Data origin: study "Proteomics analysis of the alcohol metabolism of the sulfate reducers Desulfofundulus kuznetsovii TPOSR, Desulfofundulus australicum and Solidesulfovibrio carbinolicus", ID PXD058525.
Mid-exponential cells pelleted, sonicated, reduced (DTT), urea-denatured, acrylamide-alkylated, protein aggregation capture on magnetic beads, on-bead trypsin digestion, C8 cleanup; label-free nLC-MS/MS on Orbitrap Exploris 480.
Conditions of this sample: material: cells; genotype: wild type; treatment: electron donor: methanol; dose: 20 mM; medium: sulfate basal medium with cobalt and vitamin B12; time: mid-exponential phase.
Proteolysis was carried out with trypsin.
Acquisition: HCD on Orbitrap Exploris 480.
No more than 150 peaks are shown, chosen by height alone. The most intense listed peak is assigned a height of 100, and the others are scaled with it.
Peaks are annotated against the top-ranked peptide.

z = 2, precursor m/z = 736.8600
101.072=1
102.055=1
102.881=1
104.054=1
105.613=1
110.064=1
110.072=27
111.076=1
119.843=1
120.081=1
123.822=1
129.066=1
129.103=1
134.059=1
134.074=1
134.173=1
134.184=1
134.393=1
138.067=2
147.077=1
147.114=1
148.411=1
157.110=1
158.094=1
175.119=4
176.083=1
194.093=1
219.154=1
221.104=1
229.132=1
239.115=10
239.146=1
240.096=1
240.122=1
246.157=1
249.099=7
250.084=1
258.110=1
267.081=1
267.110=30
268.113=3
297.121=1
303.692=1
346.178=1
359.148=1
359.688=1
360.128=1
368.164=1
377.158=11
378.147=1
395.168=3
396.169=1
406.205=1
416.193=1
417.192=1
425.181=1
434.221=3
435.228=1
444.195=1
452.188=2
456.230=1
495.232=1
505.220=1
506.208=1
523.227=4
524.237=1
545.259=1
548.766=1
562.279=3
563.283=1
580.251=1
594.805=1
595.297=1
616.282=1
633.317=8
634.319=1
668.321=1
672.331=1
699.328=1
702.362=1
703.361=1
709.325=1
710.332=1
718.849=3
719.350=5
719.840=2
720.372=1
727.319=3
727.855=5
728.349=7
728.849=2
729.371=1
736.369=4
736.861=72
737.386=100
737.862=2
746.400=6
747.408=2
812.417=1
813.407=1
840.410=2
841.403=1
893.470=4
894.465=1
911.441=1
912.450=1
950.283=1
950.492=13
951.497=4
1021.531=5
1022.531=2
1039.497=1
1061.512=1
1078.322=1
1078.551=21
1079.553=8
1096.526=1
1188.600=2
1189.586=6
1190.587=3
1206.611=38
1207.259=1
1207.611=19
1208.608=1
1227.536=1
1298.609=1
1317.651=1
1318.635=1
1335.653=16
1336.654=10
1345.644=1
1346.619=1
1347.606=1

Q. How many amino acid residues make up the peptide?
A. Its length is 14 residues.

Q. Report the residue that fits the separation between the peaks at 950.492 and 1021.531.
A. The two peaks differ by 71.039; this matches alanine (A), residue mass 71.037.

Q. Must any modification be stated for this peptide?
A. No, none to report.

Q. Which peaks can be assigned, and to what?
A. 175.119: y1 | 246.157: y2 | 434.221: y4 | 562.279: y5 | 633.317: y6 | 746.400: y7 | 893.470: y8 | 950.492: y9 | 1021.531: y10 | 1078.551: y11 | 1206.611: y12 | 1335.653: y13 | 668.321: y13 2+ | 267.110: b2 | 395.168: b3 | 452.188: b4 | 523.227: b5 | 580.251: b6 | 727.319: b7 | 840.410: b8 | 911.441: b9 | 456.230: b9 2+ | 1039.497: b10 | 1096.526: b11 | 548.766: b11 2+ | 1298.609: b13 | 157.110: y1-H2O | 158.094: y1-NH3 | 229.132: y2-NH3 | 417.192: y4-NH3 | 545.259: y5-NH3 | 616.282: y6-NH3 | 729.371: y7-NH3 | 1061.512: y11-NH3 | 1189.586: y12-NH3 | 595.297: y12-NH3 2+ | 1317.651: y13-H2O | 1318.635: y13-NH3 | 249.099: b2-H2O | 377.158: b3-H2O | 378.147: b3-NH3 | 505.220: b5-H2O | 506.208: b5-NH3 | 239.115: a2 | 495.232: a5 | 699.328: a7 | 727.855: prec-H2O 2+ | 728.349: prec-NH3 2+ | 736.861: prec 2+ | 129.066: internal-GA | 258.110: internal-EQ | 101.072: imm(Q) | 102.055: imm(E) | 104.054: imm(M) | 110.072: imm(H) | 120.081: imm(F) | 111.076: imm(H) isotope | 268.113: b2 isotope | 396.169: b3 isotope | 435.228: y4 isotope | 563.283: y5 isotope | 634.319: y6 isotope | 728.849: prec-NH3 2+ isotope | 747.408: y7 isotope | 912.450: b9 isotope | 951.497: y9 isotope | 1022.531: y10 isotope | 1079.553: y11 isotope | 1190.587: y12-NH3 isotope | 1207.611: y12 isotope | 1208.608: y12 2nd isotope | 1336.654: y13 isotope

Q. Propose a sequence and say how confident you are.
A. HEQGAGFIAQGMAR - 99%

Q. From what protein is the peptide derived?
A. Acetolactate synthase (ilvB, A0A4P6HZ04, Solidesulfovibrio carbinolicus), residues 49 to 62.

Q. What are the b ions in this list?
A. b2, b3, b4, b5, b6, b7, b8, b9, b10, b11 and b13.